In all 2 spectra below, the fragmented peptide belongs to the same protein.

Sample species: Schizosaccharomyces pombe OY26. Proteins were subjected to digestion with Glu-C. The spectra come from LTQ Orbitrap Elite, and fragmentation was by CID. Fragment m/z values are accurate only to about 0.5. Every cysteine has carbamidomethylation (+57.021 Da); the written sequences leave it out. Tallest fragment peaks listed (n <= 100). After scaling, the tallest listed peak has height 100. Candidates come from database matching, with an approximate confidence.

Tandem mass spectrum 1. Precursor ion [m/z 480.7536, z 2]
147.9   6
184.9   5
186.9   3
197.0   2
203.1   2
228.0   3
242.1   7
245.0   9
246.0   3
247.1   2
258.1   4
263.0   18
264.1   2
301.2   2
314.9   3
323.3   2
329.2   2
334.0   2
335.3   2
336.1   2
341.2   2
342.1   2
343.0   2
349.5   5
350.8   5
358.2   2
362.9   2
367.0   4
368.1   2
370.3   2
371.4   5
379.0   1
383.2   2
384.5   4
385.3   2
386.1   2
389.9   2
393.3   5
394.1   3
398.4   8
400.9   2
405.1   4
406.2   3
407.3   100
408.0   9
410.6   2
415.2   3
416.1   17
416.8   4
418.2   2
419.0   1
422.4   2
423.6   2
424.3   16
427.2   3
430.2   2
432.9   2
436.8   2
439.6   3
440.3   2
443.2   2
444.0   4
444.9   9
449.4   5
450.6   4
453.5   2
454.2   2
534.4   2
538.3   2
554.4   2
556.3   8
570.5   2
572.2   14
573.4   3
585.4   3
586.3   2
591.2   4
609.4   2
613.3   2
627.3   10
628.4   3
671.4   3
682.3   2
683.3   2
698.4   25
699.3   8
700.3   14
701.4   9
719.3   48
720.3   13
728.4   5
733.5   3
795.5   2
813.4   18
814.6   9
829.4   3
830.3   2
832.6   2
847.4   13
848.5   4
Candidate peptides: {"IKKGEAADE": "99%"}
Matched peaks: 147.9 = y1 | 242.1 = b2 | 245.0 = y2-H2O | 263.0 = y2 | 334.0 = y3 | 370.3 = b3 | 405.1 = y4 | 407.3 = b8(2+) | 424.3 = y8(2+) | 427.2 = b4 | 556.3 = b5 | 591.2 = y6 | 627.3 = b6 | 628.4 = b6 13C | 698.4 = b7 | 699.3 = b7 13C | 719.3 = y7 | 720.3 = y7 13C | 813.4 = b8 | 829.4 = y8-H2O | 847.4 = y8 | 848.5 = y8 13C

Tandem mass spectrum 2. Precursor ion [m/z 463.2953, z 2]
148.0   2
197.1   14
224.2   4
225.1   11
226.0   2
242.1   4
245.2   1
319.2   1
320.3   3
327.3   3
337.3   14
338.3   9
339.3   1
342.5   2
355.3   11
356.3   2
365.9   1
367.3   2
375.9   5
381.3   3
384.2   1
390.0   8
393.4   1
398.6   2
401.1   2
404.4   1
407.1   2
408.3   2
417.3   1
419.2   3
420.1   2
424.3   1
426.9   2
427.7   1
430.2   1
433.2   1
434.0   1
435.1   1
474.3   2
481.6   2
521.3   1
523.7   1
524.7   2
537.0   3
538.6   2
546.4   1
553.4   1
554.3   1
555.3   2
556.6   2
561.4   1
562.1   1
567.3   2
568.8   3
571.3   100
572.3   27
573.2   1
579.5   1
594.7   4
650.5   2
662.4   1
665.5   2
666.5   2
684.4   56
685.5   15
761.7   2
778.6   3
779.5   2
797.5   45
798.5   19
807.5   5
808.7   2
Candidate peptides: {"KLIPRAVE": "99%"}
Matched peaks: 224.2 = b2-H2O | 225.1 = b2-NH3 | 242.1 = b2 | 327.3 = a3 | 337.3 = b3-H2O | 355.3 = b3 | 356.3 = b3 13C | 390.0 = b7(2+) | 571.3 = y5 | 572.3 = y5 13C | 684.4 = y6 | 685.5 = y6 13C | 778.6 = b7 | 797.5 = y7 | 798.5 = y7 13C

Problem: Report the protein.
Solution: Putative nucleosome assembly protein C364.06 (SPCC364.06, O59797).

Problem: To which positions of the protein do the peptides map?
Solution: IKKGEAADE (133-141), KLIPRAVE (325-332).

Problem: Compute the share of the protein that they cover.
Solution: In residues: 17 of 393, or 4%.